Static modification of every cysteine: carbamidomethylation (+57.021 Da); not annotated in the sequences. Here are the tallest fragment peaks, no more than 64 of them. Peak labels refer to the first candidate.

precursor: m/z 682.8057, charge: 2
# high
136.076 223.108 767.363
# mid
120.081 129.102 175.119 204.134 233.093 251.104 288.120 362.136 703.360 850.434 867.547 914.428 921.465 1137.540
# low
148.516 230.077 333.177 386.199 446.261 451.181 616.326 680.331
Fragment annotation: 204.134 -> y2, 333.177 -> y3, 446.261 -> y4, 680.331 -> y6, 767.363 -> y7, 914.428 -> y8, 251.104 -> b2, 451.181 -> b4, 129.102 -> y1-H2O, 703.360 -> y7-CH4SO, 850.434 -> y8-CH4SO, 921.465 -> y9-CH4SO, 1137.540 -> y11-CH4SO, 233.093 -> b2-H2O, 362.136 -> b3-H2O, 223.108 -> a2, 288.120 -> int(SEA), 120.081 -> immonium F, 136.076 -> immonium Y
Proposed peptide: YSEAFSSM[Oxidation]IEGK
ID confidence: high
PTMs: oxidation on M8
Theoretical neutral mass: 1363.5966 Da
Share of listed intensity explained: 89%
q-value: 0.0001
Observed mass: 1363.597 Da

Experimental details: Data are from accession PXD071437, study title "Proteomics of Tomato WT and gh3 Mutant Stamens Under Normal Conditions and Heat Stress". Species sampled: Solanum lycopersicum. Sample conditions: strain: Micro-Tom; material: stamens from 10 mm floral buds. Proteolysis was carried out with trypsin. The mass spectrometer used for acquisition was Q Exactive.